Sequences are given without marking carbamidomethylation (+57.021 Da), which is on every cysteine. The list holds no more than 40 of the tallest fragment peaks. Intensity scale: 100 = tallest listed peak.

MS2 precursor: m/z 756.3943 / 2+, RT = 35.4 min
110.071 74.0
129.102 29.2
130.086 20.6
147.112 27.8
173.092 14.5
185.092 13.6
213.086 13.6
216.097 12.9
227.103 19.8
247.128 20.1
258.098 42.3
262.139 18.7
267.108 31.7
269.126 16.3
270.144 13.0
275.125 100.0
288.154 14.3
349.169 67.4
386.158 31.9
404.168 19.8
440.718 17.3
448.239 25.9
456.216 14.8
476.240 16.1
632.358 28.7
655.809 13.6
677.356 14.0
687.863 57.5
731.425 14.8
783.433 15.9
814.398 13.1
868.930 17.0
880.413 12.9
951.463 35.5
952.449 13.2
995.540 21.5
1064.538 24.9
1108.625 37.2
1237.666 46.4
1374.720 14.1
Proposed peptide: HHEITYVALVSDK
Confidence: 99%
Next best: none
Elemental formula: C68H106N18O21 | Monoisotopic mass: 1510.7780 Da | Error: -2.6 ppm | Explained intensity: 74% | Order not shown by the fragments: T5-Y6
Matched peaks: b2 (275.13); imm. H (110.07); y3 (349.17); y12 2+ (687.86); y11 (1237.67); y10 (1108.63); b8 (951.46); b3-H2O (386.16); internal HE (267.11); y1-H2O (129.10); y6 (632.36); y1 (147.11); y4 (448.24); b9 (1064.54); y9 (995.54); y1-NH3 (130.09); a2 (247.13); b3 (404.17); y2 (262.14); b7 2+ (440.72); b8 2+ (476.24); y7 (731.43); y12 (1374.72)

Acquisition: The technique used to fragment the peptides was HCD. Sample: chemically synthesised peptides.